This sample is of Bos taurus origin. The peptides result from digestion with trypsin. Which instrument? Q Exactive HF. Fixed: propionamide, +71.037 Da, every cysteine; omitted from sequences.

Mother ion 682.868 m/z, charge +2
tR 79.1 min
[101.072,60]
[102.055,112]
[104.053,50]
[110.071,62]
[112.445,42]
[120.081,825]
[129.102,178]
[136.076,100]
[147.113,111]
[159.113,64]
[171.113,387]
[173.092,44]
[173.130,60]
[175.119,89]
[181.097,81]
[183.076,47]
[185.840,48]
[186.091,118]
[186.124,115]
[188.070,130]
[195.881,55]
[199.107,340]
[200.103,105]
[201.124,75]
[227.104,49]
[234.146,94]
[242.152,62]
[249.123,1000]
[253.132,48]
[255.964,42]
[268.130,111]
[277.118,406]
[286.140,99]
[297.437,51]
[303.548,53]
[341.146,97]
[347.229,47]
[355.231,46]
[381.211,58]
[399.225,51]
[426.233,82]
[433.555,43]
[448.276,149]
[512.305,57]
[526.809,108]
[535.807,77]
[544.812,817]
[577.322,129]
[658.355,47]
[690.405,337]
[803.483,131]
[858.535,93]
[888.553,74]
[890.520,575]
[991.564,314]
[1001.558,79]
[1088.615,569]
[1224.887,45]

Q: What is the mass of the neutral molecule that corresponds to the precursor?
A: Multiplying (m/z − 1.00728) by 2 gives a neutral mass of 1363.721 Da.

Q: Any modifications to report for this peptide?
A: Yes. To report: deamidation on Q8.

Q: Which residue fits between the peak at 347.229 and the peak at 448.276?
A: For a gap of 101.047, the match is threonine (T), with residue mass 101.048.

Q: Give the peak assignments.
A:
147.11	y1 +K
234.15	y2 +S
347.23	y3 +L
448.28	y4 +T
577.32	y5 +Q[+0.9840]
690.41	y6 +L
803.48	y7 +I
890.52	y8 +S
991.56	y9 +T
1088.62	y10 +P
544.81	y10^2
277.12	b2 +FE
129.10	y1-H2O
535.81	y10-H2O^2
249.12	a2
171.11	int. PT-CO
173.13	int. SI-CO
181.10	int. PT-H2O
199.11	int. PT
201.12	int. SI
227.10	int. EP
268.13	int. PTS-H2O
286.14	int. PTS
399.23	int. PTSI
512.31	int. PTSIL
102.06	imm(E)
120.08	imm(F)

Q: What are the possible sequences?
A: FEPTSILQ[+0.9840]TLSK, confident

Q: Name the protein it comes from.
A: medium-chain acyl-CoA ligase (ACSM3, F1MES1), residues 306 to 317.